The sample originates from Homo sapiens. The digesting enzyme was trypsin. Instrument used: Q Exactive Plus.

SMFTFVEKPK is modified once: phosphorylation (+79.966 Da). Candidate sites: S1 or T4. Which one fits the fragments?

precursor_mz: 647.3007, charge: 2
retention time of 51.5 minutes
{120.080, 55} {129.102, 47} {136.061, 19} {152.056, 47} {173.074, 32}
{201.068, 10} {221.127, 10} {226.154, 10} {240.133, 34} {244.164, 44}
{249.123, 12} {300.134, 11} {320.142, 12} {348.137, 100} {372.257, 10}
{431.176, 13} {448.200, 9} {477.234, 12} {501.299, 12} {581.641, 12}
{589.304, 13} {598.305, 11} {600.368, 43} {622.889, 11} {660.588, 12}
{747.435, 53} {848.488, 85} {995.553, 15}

The site is S1, and the peptide is written S[+79.9663]MFTFVEKPK. Agreement with y7 at 848.488 and y8 at 995.553 is found for S1 but not for T4.

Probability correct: 99%
Marked peaks:
120.080  immonium F
129.102  y1-H2O
201.068  b2-H3PO4
221.127  internal FT-CO
226.154  y2-H2O
244.164  y2
249.123  internal FT
348.137  b3-H3PO4
372.257  y3
477.234  internal TFVE
501.299  y4
598.305  p-H3PO4++
600.368  y5
747.435  y6
848.488  y7
995.553  y8